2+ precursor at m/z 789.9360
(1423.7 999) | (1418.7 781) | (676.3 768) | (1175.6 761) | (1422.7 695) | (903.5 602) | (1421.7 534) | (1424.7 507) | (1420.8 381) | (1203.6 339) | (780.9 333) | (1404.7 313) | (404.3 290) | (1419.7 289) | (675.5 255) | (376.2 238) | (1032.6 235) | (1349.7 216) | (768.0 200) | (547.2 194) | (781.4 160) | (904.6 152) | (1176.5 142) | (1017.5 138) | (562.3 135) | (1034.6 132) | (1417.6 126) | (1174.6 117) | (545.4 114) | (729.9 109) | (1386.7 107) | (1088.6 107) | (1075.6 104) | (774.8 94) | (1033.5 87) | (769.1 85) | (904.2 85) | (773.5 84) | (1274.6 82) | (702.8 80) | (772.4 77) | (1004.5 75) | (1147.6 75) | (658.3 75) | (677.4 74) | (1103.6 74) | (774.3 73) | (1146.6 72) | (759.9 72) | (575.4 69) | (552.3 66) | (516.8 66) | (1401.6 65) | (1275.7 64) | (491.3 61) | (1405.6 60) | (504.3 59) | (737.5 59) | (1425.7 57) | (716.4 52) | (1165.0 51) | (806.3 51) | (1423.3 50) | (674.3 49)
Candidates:
1) (+304.21)-VSALIDEAATER: 99%
Mods: a TMTpro tag on the N-terminus
Molecular formula: C61[13C]7H116N16[15N]2O24
Cleavages seen: 10 of 11
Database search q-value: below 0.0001
Protein match: Aldehyde dehydrogenase (KY5_0939c, A0A291Q385)
Residues: 325-336
Observed mass: 1577.857 Da
Residues whose order the peaks leave open: I5-D6
Annotation:
(1423.7 999) = none | (1418.7 781) = none | (676.3 768) = y6 | (1175.6 761) = y11 | (1422.7 695) = none | (903.5 602) = b6 | (1421.7 534) = none | (1424.7 507) = none | (1420.8 381) = none | (1203.6 339) = none | (780.9 333) = precursor-H2O^2+ | (1404.7 313) = b11 | (404.3 290) = b1 | (1419.7 289) = none | (675.5 255) = b4 | (376.2 238) = a1 | (1032.6 235) = b7 | (1349.7 216) = none | (768.0 200) = none | (547.2 194) = y5 | (781.4 160) = none | (904.6 152) = none | (1176.5 142) = y11 iso1 | (1017.5 138) = y9 | (562.3 135) = b3 | (1034.6 132) = none | (1417.6 126) = none | (1174.6 117) = b9 | (545.4 114) = none | (729.9 109) = none | (1386.7 107) = b11-H2O | (1088.6 107) = y10 | (1075.6 104) = a8 | (774.8 94) = none | (1033.5 87) = b7 iso1 | (769.1 85) = none | (904.2 85) = none | (773.5 84) = none | (1274.6 82) = none | (702.8 80) = none | (772.4 77) = none | (1004.5 75) = a7 | (1147.6 75) = none | (658.3 75) = y6-H2O | (677.4 74) = y6 iso1 | (1103.6 74) = b8 | (774.3 73) = none | (1146.6 72) = a9 | (759.9 72) = none | (575.4 69) = none | (552.3 66) = none | (516.8 66) = none | (1401.6 65) = none | (1275.7 64) = b10 | (491.3 61) = b2 | (1405.6 60) = b11 iso1 | (504.3 59) = none | (737.5 59) = none | (1425.7 57) = none | (716.4 52) = none | (1165.0 51) = none | (806.3 51) = none | (1423.3 50) = none | (674.3 49) = none

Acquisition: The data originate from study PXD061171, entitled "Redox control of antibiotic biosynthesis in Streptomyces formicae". Sample: Streptomyces formicae. Experimental condition: material: whole-cell biomass; medium: SFM agar; time: 5 days growth. Proteolysis was carried out with trypsin. Mass spectrometer: Orbitrap Eclipse. Fragmentation method: CID. Low-resolution MS/MS; allow 0.5 m/z on fragment masses.